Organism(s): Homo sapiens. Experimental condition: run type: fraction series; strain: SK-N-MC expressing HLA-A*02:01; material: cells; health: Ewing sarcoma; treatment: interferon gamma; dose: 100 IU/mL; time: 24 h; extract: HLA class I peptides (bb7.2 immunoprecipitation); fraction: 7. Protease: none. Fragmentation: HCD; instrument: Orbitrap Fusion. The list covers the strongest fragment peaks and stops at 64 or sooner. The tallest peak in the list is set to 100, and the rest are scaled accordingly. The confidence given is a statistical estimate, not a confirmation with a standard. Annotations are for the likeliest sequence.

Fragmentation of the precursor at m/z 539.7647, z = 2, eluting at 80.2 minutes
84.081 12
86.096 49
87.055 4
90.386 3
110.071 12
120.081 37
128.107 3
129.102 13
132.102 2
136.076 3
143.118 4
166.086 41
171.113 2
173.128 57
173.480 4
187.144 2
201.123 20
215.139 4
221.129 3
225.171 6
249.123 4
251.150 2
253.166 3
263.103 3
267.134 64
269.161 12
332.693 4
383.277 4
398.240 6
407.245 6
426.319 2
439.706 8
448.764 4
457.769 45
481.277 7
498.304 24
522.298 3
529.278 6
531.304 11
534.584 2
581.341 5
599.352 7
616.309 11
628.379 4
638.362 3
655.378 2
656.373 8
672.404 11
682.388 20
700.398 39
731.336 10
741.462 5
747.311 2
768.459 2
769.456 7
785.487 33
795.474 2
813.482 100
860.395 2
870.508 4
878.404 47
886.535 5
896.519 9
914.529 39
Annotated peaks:
173.128	a2
86.096	Imm-L/I
878.404	y7
120.081	Imm-F
201.123	b2
269.161	y2
110.071	Imm-H
616.309	y5
731.336	y6
439.706	y7 2+
529.278	y4
136.076	Imm-Y
251.150	y2-H2O
860.395	y7-H2O
132.102	y1
Best candidate: SIFDSPYHL
Assignment confidence: very strong, 99%
PTMs: none | Chemical formula: C51H71N11O15 | Calculated monoisotopic mass: 1077.5131 Da | Explained intensity: 32% | Bonds covered: 6 of 8 | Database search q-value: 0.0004 | From protein: THAP domain-containing protein 6 (THAP6, Q8TBB0) | Residues: 87-95 | Organism: Homo sapiens | Neutral mass: 1077.515 Da | Order not fixed by the main ion series: S1-I2, P6-Y7
Further peaks fit a co-eluting peptide: RLLDTTITF (2+, m/z 540.31): y1 166.086, y2 267.134, b3 383.277, b4 498.304, b5 599.352, b6 700.398, b7 813.482, b8 914.529